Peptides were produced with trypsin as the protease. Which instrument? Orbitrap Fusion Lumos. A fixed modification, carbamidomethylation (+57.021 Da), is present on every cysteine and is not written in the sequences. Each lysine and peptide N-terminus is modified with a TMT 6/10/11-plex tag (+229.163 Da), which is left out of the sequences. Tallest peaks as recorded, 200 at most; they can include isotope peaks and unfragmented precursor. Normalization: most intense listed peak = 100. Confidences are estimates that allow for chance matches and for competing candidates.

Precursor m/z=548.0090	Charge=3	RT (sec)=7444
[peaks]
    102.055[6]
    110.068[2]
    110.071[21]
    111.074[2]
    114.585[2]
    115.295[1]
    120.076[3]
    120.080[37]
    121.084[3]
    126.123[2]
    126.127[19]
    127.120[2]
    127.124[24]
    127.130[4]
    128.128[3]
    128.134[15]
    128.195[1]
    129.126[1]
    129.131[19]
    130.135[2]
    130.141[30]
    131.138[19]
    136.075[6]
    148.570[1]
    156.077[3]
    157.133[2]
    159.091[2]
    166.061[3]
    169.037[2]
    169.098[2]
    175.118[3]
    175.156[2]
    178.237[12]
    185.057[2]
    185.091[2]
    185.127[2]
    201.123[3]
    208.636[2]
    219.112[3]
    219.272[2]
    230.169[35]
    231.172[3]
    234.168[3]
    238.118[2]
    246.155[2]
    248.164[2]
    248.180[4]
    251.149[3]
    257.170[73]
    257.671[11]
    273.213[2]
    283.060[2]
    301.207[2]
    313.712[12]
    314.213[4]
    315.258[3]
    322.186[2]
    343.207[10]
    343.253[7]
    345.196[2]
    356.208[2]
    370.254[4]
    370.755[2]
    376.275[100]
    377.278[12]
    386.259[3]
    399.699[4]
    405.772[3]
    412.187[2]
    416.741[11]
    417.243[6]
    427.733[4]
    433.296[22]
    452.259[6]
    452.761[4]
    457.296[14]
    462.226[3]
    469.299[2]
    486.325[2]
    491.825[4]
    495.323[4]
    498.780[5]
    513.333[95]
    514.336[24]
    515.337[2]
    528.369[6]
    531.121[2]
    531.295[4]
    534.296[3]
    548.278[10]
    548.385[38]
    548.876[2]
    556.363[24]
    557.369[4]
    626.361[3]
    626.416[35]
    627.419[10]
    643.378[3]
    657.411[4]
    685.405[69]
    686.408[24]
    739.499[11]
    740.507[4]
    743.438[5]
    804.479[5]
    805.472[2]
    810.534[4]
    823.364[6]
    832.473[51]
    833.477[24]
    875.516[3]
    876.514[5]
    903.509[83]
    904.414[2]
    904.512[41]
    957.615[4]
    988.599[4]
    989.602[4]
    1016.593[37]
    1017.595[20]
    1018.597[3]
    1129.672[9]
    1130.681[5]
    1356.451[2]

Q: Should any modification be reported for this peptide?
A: None to report.

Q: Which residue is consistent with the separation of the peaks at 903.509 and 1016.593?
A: Subtraction gives 113.084, which matches the residue mass of leucine or isoleucine (L/I) (113.084).

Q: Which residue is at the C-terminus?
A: The residue is lysine (K).

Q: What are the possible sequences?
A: LNVEFALIHK [confident, 99%]

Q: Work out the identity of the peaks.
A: Imm-E at 102.055, Imm-H at 110.071, Imm-H iso1 at 111.074, Imm-F at 120.080, Imm-F iso1 at 121.084, reporter at 126.123, reporter at 126.127, reporter at 127.120, reporter at 127.124, reporter at 127.130, reporter at 128.128, reporter at 128.134, reporter at 129.126, reporter at 129.131, reporter at 130.135, reporter at 130.141, reporter at 131.138, int. AL-28 at 157.133, int. AL at 185.127, int. FA at 219.112, cleaved tag at 230.169, cleaved tag iso1 at 231.172, int. IH at 251.149, y2^2 at 257.170, y2^2 iso1 at 257.671, y3^2 at 313.712, y3^2 iso1 at 314.213, a1 at 315.258, b1 at 343.253, y4^2 at 370.254, y4^2 iso1 at 370.755, y1 at 376.275, y1 iso1 at 377.278, y5^2 at 405.772, b2 at 457.296, y2-18 at 495.323, y2 at 513.333, y2 iso1 at 514.336, y2 iso2 at 515.337, a3 at 528.369, b3 at 556.363, b3 iso1 at 557.369, y3 at 626.416, y3 iso1 at 627.419, a4 at 657.411, b4 at 685.405, b4 iso1 at 686.408, y4 at 739.499, y4 iso1 at 740.507, a5 at 804.479, y5 at 810.534, b5 at 832.473, b5 iso1 at 833.477, a6 at 875.516, b6 at 903.509, b6 iso1 at 904.512, a7 at 988.599, a7 iso1 at 989.602, b7 at 1016.593, b7 iso1 at 1017.595, b7 iso2 at 1018.597, b8 at 1129.672, b8 iso1 at 1130.681

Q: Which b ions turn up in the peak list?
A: b1, b2, b3, b4, b5, b6, b7 and b8.

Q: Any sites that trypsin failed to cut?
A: No missed cleavages.